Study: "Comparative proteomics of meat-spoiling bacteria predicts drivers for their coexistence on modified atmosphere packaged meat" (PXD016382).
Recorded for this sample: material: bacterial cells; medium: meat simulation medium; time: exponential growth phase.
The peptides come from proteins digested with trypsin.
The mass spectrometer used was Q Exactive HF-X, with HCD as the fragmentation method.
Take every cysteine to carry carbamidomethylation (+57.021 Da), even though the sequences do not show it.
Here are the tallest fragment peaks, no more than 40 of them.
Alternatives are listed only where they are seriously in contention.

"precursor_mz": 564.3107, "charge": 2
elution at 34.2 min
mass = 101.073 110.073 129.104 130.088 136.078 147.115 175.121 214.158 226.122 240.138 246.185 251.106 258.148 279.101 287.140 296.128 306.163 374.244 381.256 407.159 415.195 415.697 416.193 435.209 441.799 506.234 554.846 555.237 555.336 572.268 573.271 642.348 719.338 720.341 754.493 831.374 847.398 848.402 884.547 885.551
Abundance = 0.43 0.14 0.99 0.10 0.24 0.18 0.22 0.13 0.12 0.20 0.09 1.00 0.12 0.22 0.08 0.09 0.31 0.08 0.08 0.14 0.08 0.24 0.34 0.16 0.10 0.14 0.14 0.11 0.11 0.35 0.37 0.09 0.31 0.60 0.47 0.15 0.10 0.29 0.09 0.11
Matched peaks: 130.088 -> y1-NH3, 147.115 -> y1, 240.138 -> b2, 258.148 -> y2-H2O
Assignment: [Gln->pyro-Glu]-QKQIELEEK
Match confidence: 85%
Lower-ranked matches: none
Modifications: cyclisation to pyroglutamate on the N-terminus
Theoretical neutral mass: 1126.5870 Da
Matched intensity: 7%
Bond coverage: 2 of 8
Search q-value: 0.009